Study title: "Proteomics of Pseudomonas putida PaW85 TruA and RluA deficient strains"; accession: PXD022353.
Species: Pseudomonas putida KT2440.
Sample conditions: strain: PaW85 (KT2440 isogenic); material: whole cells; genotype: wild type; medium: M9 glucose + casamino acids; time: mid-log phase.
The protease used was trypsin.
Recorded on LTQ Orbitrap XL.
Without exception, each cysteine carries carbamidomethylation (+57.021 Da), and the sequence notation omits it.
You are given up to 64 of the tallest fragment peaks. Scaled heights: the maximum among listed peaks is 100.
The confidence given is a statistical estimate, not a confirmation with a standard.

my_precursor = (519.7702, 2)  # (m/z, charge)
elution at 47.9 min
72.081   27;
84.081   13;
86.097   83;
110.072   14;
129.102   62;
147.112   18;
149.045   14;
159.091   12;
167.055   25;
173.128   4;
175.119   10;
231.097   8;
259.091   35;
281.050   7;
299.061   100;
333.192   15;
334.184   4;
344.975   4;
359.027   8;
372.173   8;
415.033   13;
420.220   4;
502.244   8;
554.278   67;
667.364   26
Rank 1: EELLGANHR
Assignment confidence: 0.95
Formula: C43H71N15O15
Calculated mass: 1037.5254 Da
Explained intensity: 43%
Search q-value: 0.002
Taxon: Pseudomonas putida
Interpreted peaks:
mz,ion
86.097,imm L/I
110.072,imm H
175.119,y1
231.097,a2
259.091,b2
334.184,y6^2
372.173,b3
554.278,y5
667.364,y6